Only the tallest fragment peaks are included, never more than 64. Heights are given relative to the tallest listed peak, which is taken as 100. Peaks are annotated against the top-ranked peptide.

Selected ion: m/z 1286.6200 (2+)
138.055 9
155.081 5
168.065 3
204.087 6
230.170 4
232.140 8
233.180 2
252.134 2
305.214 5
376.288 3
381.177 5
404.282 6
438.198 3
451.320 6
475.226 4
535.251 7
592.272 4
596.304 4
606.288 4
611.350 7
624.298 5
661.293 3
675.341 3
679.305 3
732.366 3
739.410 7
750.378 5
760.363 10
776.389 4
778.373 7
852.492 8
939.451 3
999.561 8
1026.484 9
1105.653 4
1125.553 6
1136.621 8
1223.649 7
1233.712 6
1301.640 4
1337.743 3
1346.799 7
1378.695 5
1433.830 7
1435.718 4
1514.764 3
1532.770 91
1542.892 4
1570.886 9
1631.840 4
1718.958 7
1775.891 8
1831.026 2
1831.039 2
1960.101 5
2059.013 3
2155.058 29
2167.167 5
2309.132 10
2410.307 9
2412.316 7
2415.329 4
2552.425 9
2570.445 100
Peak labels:
m/z 232.140: y2 +GR
m/z 475.226: y4 +QD
m/z 675.341: y6 +TV
m/z 776.389: y7 +T
m/z 939.451: y8 +Y
m/z 1026.484: y9 +S
m/z 1125.553: y10 +V
m/z 1378.695: y13 +PGV
m/z 1435.718: y14 +G
m/z 1532.770: y15 +P
m/z 1631.840: y16 +V
m/z 1775.891: y18 +GS
m/z 2059.013: y21 +PGE
m/z 1514.764: y15-H2O
m/z 252.134: internal-PGP
m/z 381.177: internal-PPGE
m/z 438.198: internal-PPGEG
m/z 535.251: internal-PGPPGE
Potential peptides:
  DFPGPPGEGSVPGPGVVSYTTVQDGR [0.99]
Modifications: none; Precursor error: +0.5 ppm; Share of listed intensity explained: 31%; Species: Rattus norvegicus

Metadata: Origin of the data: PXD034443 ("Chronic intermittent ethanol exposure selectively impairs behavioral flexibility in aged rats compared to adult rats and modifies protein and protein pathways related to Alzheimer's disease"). Biological source: Rattus norvegicus. Proteolysis: trypsin. Acquisition instrument: Q Exactive HF.